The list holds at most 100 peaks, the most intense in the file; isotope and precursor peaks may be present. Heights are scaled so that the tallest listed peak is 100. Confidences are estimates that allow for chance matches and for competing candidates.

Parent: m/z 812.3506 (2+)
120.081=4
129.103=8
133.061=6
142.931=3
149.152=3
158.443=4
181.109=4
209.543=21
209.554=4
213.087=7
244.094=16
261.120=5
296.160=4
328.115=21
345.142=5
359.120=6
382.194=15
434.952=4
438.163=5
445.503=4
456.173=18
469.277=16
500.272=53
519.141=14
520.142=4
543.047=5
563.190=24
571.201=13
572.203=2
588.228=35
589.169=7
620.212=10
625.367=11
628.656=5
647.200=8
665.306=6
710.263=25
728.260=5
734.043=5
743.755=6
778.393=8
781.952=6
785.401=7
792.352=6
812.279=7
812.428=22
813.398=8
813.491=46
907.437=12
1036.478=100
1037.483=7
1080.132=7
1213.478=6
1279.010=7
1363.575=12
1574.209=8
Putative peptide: LMHPDALEEPDDQN - 99%
Elemental formula: C67H102N18O27S
Theoretical neutral mass: 1622.6883 Da
Backbone bonds with an ion: 7 of 13
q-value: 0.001
Protein match: Low affinity immunoglobulin gamma Fc region receptor II-b (FCGR2B, P31994)
Residues: 295-308
Organism: Homo sapiens
Observed mass: 1622.687 Da
Order not fixed by the main ion series: L1-H3, P4-A6, P10-D12
Fragment annotation: 133.061 [y1], 244.094 [y2-NH3], 261.120 [y2], 328.115 [int. PDD], 359.120 [y3-NH3], 382.194 [b3], 456.173 [int. PDDQ], 571.201 [y5-NH3], 572.203 [y5-NH3 13C], 588.228 [y5], 665.306 [b6], 778.393 [b7], 907.437 [b8], 1036.478 [b9], 1037.483 [b9 13C], 1363.575 [b12]

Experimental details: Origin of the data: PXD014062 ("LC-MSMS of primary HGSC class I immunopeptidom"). This sample is of Homo sapiens origin. The sample: material: ovarian tumor tissue; clinical group: high-grade serous ovarian carcinoma; extract: MHC class I immunoprecipitated peptides (W6/32). Protease treatment was omitted before the peptides were measured. Tandem mass spectra were obtained on Q Exactive HF.